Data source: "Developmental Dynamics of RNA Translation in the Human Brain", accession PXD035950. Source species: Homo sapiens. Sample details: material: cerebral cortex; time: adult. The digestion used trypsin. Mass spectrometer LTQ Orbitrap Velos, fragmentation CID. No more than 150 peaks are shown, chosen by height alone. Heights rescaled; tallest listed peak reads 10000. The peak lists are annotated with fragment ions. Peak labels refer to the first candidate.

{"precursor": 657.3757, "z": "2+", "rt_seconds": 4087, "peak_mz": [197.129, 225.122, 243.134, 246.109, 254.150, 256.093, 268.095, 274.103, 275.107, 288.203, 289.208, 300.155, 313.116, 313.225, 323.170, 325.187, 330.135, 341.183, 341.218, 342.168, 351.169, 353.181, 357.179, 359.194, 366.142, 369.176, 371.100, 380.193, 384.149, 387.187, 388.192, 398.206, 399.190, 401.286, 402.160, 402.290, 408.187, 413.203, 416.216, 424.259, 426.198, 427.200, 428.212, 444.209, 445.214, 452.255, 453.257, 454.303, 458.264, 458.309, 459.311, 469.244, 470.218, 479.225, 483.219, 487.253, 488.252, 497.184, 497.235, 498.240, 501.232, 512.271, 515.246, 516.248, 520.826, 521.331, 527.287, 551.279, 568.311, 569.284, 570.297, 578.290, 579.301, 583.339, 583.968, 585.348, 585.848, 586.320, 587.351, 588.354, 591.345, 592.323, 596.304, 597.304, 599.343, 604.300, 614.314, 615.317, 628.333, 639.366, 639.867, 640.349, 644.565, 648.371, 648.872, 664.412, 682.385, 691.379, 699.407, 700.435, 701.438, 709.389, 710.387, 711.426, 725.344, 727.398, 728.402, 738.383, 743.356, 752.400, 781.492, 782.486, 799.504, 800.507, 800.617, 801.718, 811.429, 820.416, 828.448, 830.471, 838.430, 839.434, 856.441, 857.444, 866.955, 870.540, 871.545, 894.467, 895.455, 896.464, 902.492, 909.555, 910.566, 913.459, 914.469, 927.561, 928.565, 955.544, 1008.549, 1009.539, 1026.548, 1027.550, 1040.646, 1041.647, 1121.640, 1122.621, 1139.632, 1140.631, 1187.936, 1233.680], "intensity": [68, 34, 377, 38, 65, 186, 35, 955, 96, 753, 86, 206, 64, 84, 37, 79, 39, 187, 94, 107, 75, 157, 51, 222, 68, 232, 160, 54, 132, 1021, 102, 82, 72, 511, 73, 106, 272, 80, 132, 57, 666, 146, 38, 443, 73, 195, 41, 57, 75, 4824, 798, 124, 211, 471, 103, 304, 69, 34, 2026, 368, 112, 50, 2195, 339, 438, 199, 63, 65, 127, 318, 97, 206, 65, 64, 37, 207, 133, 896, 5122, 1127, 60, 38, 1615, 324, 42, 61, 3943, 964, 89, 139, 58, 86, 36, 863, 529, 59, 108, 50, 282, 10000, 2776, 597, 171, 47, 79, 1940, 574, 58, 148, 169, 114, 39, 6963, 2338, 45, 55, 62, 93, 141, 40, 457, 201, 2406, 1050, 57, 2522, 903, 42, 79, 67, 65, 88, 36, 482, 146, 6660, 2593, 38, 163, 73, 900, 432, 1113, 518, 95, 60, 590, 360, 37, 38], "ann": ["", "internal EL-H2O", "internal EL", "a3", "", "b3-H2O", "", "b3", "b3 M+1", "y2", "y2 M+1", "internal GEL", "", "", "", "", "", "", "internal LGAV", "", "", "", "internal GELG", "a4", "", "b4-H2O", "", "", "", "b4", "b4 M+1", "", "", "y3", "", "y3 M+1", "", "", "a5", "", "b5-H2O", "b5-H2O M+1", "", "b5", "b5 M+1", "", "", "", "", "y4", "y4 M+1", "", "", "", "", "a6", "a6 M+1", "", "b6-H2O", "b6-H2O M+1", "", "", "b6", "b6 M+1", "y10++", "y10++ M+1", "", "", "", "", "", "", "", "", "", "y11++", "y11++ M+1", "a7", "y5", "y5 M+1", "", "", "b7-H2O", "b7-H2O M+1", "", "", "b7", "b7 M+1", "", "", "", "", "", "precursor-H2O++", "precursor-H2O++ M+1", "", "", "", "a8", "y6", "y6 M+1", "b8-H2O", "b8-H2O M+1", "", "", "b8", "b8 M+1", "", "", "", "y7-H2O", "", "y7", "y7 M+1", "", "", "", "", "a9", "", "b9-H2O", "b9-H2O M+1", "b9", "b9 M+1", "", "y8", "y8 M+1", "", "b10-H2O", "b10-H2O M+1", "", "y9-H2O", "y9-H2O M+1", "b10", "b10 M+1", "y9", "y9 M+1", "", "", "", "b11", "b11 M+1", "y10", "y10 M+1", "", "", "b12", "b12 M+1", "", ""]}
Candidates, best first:
1) SGELGAVIEGLLR: firm
Mods: none | Chemical formula: C57H100N16O19 | Share of listed intensity explained: 92% | Bonds covered: 11 of 12 | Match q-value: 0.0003 | Protein: Intercellular adhesion molecule 5 (ICAM5, Q9UMF0) | Position in protein: 529-541 | Residues the ladder does not order: S1-G2